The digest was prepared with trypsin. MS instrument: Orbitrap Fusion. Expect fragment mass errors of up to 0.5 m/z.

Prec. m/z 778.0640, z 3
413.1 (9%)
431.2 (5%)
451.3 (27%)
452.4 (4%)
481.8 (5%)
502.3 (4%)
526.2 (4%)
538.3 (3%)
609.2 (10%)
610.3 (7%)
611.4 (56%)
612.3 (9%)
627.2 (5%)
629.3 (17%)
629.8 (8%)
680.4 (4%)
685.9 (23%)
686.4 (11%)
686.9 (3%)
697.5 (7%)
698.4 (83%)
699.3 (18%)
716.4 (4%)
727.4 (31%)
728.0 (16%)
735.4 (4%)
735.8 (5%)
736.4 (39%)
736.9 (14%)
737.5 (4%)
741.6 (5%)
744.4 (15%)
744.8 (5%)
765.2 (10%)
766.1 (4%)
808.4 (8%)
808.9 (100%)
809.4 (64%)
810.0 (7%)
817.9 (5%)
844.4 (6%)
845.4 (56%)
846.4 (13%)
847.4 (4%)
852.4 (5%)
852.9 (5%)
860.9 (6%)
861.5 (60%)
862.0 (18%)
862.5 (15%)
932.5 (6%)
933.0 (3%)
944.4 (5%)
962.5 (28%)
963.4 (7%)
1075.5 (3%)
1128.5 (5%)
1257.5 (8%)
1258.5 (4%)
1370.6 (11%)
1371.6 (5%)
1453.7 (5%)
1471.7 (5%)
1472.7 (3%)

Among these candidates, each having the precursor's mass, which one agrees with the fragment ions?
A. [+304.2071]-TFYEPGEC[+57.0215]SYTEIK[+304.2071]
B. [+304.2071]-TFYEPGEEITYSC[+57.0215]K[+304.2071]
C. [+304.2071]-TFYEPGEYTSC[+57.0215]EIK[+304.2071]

Chosen: B ([+304.2071]-TFYEPGEEITYSC[+57.0215]K[+304.2071]).

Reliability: 99%
Peak identities: 808.9 -> y11++ | 698.4 -> y3 | 861.5 -> y4 | 611.4 -> y2 | 845.4 -> b4 | 736.4 -> b10++ | 727.4 -> b10-H2O++ | 962.5 -> y5 | 451.3 -> y1 | 685.9 -> b9++ | 699.3 -> y3 iso1 | 629.3 -> b8++ | 744.4 -> y10++ | 846.4 -> b4 iso1 | 1370.6 -> b9 | 612.3 -> y2 iso1 | 1257.5 -> b8 | 963.4 -> y5 iso1 | 932.5 -> b13-H2O++ | 844.4 -> y4-NH3 | 481.8 -> y5++ | 1128.5 -> b7 | 944.4 -> y5-H2O | 1371.6 -> b9 iso1 | 1471.7 -> b10 | 817.9 -> b11++ | 431.2 -> y4++ | 1453.7 -> b10-H2O | 852.4 -> b12-H2O++ | 452.4 -> y1 iso1 | 680.4 -> y3-H2O | 716.4 -> b3 | 735.4 -> y10-H2O++ | 1258.5 -> b8 iso1 | 1472.7 -> b10 iso1 | 538.3 -> y6++ | 1075.5 -> y6